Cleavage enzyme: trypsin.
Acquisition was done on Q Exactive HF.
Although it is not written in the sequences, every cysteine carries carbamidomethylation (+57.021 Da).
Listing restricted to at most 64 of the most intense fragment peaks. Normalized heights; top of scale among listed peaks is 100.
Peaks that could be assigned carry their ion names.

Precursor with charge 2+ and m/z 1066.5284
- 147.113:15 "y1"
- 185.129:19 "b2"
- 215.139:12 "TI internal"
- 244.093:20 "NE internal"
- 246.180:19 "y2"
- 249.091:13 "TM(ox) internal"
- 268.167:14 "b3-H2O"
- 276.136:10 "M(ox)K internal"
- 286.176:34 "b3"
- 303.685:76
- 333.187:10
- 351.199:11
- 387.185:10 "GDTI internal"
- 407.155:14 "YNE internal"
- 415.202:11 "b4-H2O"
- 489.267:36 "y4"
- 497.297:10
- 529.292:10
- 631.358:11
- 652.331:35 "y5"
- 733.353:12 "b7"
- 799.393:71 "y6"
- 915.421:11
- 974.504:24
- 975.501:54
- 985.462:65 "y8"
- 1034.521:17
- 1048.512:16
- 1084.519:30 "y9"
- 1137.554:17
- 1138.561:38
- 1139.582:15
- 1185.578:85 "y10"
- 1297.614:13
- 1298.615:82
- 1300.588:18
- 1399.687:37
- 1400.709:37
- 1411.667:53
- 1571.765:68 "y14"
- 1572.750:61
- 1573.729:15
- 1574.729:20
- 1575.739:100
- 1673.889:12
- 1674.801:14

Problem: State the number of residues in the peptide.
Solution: 19 residues.

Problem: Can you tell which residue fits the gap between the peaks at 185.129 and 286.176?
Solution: The peaks are 101.047 apart, matching threonine (T) with residue mass 101.048.

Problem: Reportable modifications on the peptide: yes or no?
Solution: Yes, this peptide has oxidation on M4.

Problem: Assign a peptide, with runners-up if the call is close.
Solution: IATM(ox)KGDTITVADFYNEVK - 0.99

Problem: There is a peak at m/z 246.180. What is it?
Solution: The m/z 246.180 peak is y2, meaning the last 2 residues (VK), charge 1+.

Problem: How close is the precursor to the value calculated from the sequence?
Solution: Against the calculated m/z of 1066.5326, the error is -4.0 ppm.

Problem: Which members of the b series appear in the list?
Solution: b2, b3 and b7.

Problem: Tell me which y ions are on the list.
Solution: y1, y2, y4, y5, y6, y8, y9, y10 and y14.